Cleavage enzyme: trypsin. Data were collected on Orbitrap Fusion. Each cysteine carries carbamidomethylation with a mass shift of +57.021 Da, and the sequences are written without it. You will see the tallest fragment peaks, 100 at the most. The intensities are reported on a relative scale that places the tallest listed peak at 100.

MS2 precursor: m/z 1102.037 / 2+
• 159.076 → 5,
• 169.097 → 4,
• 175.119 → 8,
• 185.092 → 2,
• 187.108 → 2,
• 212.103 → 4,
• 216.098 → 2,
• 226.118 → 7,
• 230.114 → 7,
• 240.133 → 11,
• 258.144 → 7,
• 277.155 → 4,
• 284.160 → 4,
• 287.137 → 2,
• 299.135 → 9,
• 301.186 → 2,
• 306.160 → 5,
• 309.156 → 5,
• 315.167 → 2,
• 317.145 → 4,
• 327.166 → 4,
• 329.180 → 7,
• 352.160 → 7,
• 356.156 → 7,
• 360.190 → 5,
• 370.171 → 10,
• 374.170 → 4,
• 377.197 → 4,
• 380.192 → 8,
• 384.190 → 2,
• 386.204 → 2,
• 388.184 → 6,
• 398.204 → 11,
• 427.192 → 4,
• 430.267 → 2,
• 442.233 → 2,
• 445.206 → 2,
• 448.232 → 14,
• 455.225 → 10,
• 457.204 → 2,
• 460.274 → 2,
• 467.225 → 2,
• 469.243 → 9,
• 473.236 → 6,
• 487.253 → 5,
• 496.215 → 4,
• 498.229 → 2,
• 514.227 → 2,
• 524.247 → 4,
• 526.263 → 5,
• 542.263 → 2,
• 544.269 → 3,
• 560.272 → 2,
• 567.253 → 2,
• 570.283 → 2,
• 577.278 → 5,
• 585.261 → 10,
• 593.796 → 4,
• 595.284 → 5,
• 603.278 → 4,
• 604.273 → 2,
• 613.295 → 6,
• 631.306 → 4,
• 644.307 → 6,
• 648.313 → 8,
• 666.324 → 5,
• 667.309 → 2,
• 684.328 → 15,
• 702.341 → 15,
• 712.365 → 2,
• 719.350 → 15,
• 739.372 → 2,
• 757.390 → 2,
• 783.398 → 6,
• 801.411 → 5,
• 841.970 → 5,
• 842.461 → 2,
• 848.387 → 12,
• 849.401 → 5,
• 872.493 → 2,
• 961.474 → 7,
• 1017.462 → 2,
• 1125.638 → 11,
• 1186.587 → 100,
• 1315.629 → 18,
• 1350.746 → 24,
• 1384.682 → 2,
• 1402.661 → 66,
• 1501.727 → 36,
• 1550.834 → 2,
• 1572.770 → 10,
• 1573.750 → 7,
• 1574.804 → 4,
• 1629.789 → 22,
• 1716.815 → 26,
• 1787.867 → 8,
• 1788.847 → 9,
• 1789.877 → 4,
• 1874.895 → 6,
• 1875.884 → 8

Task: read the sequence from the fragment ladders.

With m/z 1102.037 and charge 2+, the precursor has a neutral mass of 2202.059 Da.

y fragments, read from the C-terminus, starting with one water and one proton (19.018):
y1 175.119: +156.101 = R
y2 306.160: +131.041 = M
y3 377.197: +71.037 = A
y4 448.232: +71.035 = A
y5 577.278: +129.046 = E
y6 648.313: +71.035 = A
y7 719.350: +71.037 = A
y8 848.387: +129.037 = E
y9 961.474: +113.087 = L/I
y11 1186.587: +225.113 = a mass that would fit P + Q
y12 1315.629: +129.042 = E
y13 1402.661: +87.032 = S
y14 1501.727: +99.066 = V
y15 1572.770: +71.043 = A
y16 1629.789: +57.019 = G
y17 1716.815: +87.026 = S
y18 1787.867: +71.052 = A
y19 1874.895: +87.028 = S
MH+ exceeds the last y ion by 328.17, corresponding to a gap, not read here

Start at 1.007 (a proton) and follow the b series from the N-terminus:
b2 187.108: +186.101 = a mass that would fit S + V
b3 258.144: +71.036 = A
b4 329.180: +71.036 = A
b6 487.253: +158.073 = a mass that would fit A + S, or G + T
b8 631.306: +144.053 = a mass that would fit G + S
b9 702.341: +71.035 = A
b10 801.411: +99.070 = V

That gives {186.101}AASASGAVSE{225.113}LEAAEAAMR; these steps do not settle the rest. L is written for L/I.

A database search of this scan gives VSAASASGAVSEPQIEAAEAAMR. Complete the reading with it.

The gap of 186.101 is VS, calculated 186.100.
The gap of 225.113 is PQ, calculated 225.111.
Calculated mass 2202.059 Da; observed 2202.059 Da.

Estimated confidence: very high
Fragment assignments:
m/z 175.119: y1
m/z 306.160: y2
m/z 377.197: y3
m/z 448.232: y4
m/z 577.278: y5
m/z 648.313: y6
m/z 719.350: y7
m/z 848.387: y8
m/z 961.474: y9
m/z 1186.587: y11
m/z 593.796: y11++
m/z 1315.629: y12
m/z 1402.661: y13
m/z 1501.727: y14
m/z 1572.770: y15
m/z 1629.789: y16
m/z 1716.815: y17
m/z 1787.867: y18
m/z 1874.895: y19
m/z 187.108: b2
m/z 258.144: b3
m/z 329.180: b4
m/z 487.253: b6
m/z 631.306: b8
m/z 702.341: b9
m/z 801.411: b10
m/z 169.097: b2-H2O
m/z 240.133: b3-H2O
m/z 398.204: b5-H2O
m/z 469.243: b6-H2O
m/z 613.295: b8-H2O
m/z 684.328: b9-H2O
m/z 783.398: b10-H2O
m/z 301.186: a4
m/z 159.076: int SA
m/z 212.103: int SAA-H2O
m/z 216.098: int ASG
m/z 226.118: int PQ
m/z 230.114: int SAA
m/z 287.137: int ASGA
m/z 315.167: int SGAV
m/z 317.145: int SAAS
m/z 442.233: int QIEA
m/z 1875.884: y19 isotope